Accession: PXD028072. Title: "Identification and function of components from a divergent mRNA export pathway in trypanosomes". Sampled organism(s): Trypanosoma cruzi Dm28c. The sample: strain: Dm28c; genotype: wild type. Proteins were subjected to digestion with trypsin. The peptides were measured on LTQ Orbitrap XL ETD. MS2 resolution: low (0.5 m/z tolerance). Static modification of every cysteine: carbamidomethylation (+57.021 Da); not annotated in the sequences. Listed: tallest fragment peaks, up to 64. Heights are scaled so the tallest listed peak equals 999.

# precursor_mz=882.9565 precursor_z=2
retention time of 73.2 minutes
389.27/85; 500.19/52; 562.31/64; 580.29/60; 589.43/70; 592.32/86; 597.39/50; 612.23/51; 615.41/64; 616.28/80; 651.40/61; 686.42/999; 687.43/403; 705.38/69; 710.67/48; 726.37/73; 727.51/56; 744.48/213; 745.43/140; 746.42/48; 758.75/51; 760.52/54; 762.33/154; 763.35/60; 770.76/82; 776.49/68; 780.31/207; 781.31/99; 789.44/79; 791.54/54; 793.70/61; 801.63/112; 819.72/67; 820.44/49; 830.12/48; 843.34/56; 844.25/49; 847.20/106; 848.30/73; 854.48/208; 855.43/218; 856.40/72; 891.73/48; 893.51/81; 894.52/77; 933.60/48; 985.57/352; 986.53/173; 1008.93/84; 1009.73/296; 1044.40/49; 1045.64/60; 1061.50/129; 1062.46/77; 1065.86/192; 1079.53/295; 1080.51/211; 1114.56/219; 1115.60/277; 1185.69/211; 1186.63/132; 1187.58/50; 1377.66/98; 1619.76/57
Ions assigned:
389.27,y3 +LEK
589.43,y5 +SI
686.42,y6 +P
985.57,y8 +IW
1114.56,y9 +E
1185.69,y10 +A
580.29,b5
651.40,b6 +A
780.31,b7 +E
893.51,b8 +I
1079.53,b9 +W
854.48,y7-H2O
855.43,y7-NH3
562.31,b5-H2O
762.33,b7-H2O
1061.50,b9-H2O
687.43,y6 isotope
781.31,b7 isotope
856.40,y7-NH3 isotope
986.53,y8 isotope
1062.46,b9-H2O isotope
1080.51,b9 isotope
1186.63,y10 isotope
Proposed sequence: STYDLAEIWPSILEK
Posterior probability: 99%
Modifications: none
Precursor mass error: +0.2 ppm
Bonds covered: 7 of 14
Protein match: Calpain-like cysteine peptidase (TCDM_09424, V5B5I4)
Position in protein: 462-476
Measured neutral mass: 1763.898 Da